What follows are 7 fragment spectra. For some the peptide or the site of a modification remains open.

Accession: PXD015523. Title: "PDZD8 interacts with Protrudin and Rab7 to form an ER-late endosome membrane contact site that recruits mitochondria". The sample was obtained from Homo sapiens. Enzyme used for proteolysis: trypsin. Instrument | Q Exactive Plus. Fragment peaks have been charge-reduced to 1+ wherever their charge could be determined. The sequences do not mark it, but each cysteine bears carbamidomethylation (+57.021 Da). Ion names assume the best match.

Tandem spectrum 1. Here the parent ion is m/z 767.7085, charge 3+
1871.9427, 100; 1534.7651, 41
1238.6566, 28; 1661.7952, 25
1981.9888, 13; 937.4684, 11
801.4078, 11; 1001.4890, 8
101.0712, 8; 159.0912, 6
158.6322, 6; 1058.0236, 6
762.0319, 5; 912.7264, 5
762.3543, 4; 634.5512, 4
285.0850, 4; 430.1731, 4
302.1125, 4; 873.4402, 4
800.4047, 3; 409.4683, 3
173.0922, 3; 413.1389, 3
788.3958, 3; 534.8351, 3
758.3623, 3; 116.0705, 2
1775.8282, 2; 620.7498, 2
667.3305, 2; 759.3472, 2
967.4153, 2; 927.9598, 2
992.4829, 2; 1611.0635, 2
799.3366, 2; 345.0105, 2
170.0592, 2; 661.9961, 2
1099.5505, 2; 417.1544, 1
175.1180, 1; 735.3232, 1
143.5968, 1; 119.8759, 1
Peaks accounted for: 1661.7952 is y17; 1871.9427 is y19 +PI; 1058.0236 is y21 2+ +DQ; 302.1125 is b2 +WD; 430.1731 is b3 +Q; 927.9598 is y19-NH3 2+; 1981.9888 is y20-H2O; 413.1389 is b3-NH3; 762.0319 is prec-NH3 3+; 101.0712 is Q immonium; 159.0912 is W immonium
Peptide matches: {"WDQPISSTQESGRLEAGGASPK": 0.60}

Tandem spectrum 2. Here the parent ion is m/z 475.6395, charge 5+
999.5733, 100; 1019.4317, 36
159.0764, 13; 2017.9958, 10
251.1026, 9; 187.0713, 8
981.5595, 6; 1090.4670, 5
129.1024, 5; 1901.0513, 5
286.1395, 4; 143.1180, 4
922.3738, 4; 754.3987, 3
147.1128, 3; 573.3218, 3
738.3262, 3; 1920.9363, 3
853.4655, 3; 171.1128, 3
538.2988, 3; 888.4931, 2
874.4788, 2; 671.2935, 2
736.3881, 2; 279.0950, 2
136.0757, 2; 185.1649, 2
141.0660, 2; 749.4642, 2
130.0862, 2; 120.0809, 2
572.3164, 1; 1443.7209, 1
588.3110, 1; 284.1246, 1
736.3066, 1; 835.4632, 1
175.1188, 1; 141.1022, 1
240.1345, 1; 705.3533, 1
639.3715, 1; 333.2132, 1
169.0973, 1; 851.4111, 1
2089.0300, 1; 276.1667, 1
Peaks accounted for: 147.1128 is y1 +K; 333.2132 is y3 +SV; 999.5733 is y8; 1443.7209 is y12; 1920.9363 is y16; 2017.9958 is y17 +P; 2089.0300 is y18 +A; 187.0713 is b2 +DA; 286.1395 is b3 +V; 129.1024 is y1-H2O; 130.0862 is y1-NH3; 981.5595 is y8-H2O; 159.0764 is a2; 141.1022 is int(AP-CO); 143.1180 is int(AV-CO); 169.0973 is int(AP); 171.1128 is int(AV); 284.1246 is int(PGE); 754.3987 is int(PRLYHS); 136.0757 is Y immonium
Peptide matches: {"DAVAPGEYKAEEDPRLYHSVK": 0.90}
Matched intensity: 64%

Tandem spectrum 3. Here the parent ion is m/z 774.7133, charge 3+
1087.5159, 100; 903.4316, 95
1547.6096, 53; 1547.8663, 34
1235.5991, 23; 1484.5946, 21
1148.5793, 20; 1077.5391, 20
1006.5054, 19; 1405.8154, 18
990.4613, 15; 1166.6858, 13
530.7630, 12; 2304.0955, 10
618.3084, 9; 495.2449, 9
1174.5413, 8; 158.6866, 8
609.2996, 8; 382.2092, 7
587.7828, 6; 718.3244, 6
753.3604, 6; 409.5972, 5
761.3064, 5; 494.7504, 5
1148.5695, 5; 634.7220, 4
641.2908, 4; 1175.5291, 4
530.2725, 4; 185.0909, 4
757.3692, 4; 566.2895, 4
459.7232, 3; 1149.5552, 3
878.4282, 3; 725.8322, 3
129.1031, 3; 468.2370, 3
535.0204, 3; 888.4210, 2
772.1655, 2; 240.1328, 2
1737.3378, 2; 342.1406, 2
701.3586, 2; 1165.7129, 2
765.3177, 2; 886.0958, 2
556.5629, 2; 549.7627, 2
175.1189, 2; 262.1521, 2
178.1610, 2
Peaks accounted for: 175.1189 is y1 +R; 262.1521 is y2 +S; 903.4316 is y8; 990.4613 is y9 +S; 1087.5159 is y10 +P; 1174.5413 is y11 +S; 587.7828 is y11 2+; 468.2370 is b10 2+; 1006.5054 is b11 +A; 1077.5391 is b12 +A; 1148.5793 is b13 +A; 1235.5991 is b14 +S; 618.3084 is b14 2+; 459.7232 is b10-NH3 2+; 494.7504 is b11-H2O 2+; 495.2449 is b11-NH3 2+; 530.2725 is b12-H2O 2+; 530.7630 is b12-NH3 2+; 609.2996 is b14-H2O 2+; 185.0909 is int(SP)
Peptide matches: {"QAAARDPPAGAAASPSPPLSSCSR": 0.90}
Matched intensity: 59%

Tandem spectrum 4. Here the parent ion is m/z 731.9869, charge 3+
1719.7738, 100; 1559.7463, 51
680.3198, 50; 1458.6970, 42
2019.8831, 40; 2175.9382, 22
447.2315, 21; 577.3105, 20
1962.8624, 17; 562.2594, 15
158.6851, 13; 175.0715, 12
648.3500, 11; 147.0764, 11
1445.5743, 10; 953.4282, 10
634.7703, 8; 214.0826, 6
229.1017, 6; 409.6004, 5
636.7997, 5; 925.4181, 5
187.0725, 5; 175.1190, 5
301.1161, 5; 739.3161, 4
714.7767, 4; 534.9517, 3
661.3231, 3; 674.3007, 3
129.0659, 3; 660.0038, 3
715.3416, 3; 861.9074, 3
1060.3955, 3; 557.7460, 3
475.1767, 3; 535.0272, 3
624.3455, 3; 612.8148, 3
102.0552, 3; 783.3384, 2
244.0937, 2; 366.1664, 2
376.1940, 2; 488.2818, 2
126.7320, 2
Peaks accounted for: 175.1190 is y1 +R; 577.3105 is y5; 648.3500 is y6 +A; 636.7997 is y11 2+; 680.3198 is y12 2+ +S; 1458.6970 is y13 +V; 1559.7463 is y14 +T; 1719.7738 is y15 +C; 953.4282 is y17 2+ +GE; 1962.8624 is y18 +G; 2019.8831 is y19 +G; 175.0715 is b2 +SS; 475.1767 is b6; 214.0826 is b3-H2O; 147.0764 is a2; 187.0725 is int(GE); 244.0937 is int(GGE); 301.1161 is int(GGGE); 102.0552 is E immonium
Peptide matches: {"SSGGGECTVSTQEHEAPGTFR": 0.99}
Matched intensity: 71%

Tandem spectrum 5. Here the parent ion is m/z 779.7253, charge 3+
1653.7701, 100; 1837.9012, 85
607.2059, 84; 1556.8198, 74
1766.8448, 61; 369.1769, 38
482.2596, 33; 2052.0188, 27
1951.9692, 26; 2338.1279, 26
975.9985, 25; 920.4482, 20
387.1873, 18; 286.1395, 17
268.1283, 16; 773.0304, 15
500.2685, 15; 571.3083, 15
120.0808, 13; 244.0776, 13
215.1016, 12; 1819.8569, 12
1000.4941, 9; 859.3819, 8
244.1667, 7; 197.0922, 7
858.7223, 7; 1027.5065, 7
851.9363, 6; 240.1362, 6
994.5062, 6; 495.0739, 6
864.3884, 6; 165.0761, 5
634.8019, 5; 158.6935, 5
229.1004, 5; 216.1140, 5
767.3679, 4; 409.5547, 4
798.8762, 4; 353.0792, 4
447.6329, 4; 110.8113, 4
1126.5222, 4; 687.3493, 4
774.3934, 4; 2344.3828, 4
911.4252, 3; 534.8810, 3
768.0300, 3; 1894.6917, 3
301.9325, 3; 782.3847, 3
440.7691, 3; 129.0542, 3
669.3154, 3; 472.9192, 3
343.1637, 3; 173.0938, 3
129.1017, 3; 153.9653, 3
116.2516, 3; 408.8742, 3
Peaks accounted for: 798.8762 is y15 2+; 1653.7701 is y16 +G; 1766.8448 is y17 +L; 1837.9012 is y18 +A; 975.9985 is y19 2+ +I; 2052.0188 is y20 +T; 215.1016 is b2 +(ac)-AT; 286.1395 is b3 +A; 387.1873 is b4 +T; 500.2685 is b5 +I; 571.3083 is b6 +A; 129.1017 is y1-H2O; 1819.8569 is y18-H2O; 197.0922 is b2-H2O; 268.1283 is b3-H2O; 369.1769 is b4-H2O; 482.2596 is b5-H2O
Peptide matches: {"(ac)-ATATIALGTDSIKM(ox)ENGQSTAAK": 0.90}
Matched intensity: 52%

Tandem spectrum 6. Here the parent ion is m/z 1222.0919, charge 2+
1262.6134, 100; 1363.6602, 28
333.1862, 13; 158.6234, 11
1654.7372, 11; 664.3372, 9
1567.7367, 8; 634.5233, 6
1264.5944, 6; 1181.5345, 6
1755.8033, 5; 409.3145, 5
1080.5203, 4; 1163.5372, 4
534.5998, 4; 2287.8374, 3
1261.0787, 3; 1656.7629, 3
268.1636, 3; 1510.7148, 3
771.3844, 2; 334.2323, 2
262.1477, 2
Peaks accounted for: 262.1477 is y2 +SR; 333.1862 is y3 +A; 664.3372 is y6 +SMI; 1262.6134 is y14; 1363.6602 is y15 +T; 1510.7148 is y16 +F; 1567.7367 is y17 +G; 1654.7372 is y18 +S; 1755.8033 is y19 +T; 1080.5203 is b11; 1181.5345 is b12 +T; 268.1636 is b3-H2O; 771.3844 is b8-H2O; 1163.5372 is b12-H2O
Peptide matches: {"ATLVESSTSGFTPGGGGSSVSMIASR": 0.90}
Matched intensity: 82%

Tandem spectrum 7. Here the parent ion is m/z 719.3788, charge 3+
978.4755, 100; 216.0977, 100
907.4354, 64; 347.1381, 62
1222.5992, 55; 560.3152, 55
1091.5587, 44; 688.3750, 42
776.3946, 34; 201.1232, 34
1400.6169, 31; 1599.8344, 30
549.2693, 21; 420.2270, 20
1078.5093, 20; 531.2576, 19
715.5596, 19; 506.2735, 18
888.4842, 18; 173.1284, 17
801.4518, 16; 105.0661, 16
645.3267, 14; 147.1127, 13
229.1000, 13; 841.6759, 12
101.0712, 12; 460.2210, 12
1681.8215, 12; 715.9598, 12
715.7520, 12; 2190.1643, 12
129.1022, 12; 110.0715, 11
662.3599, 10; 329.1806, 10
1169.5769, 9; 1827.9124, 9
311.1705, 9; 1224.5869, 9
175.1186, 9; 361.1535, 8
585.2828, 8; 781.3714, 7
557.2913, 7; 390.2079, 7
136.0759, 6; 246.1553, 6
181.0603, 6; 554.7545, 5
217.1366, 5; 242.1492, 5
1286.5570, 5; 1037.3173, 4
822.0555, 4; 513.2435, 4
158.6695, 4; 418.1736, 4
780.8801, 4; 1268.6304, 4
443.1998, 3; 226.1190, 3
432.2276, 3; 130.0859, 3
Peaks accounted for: 175.1186 is y1 +R; 390.2079 is y3 +NT; 560.3152 is y5 +GI; 688.3750 is y6 +Q; 801.4518 is y7 +L; 888.4842 is y8 +S; 1599.8344 is y14; 1827.9124 is y16 +LD; 201.1232 is b2 +VT; 329.1806 is b3 +Q; 557.2913 is b5 +LD; 1169.5769 is b10; 585.2828 is b10 2+; 1268.6304 is b11 +V; 311.1705 is b3-H2O; 173.1284 is a2; 101.0712 is Q immonium
Peptide matches: {"VTQLDPKEEEVSLQGINTR": 0.99}
Matched intensity: 25%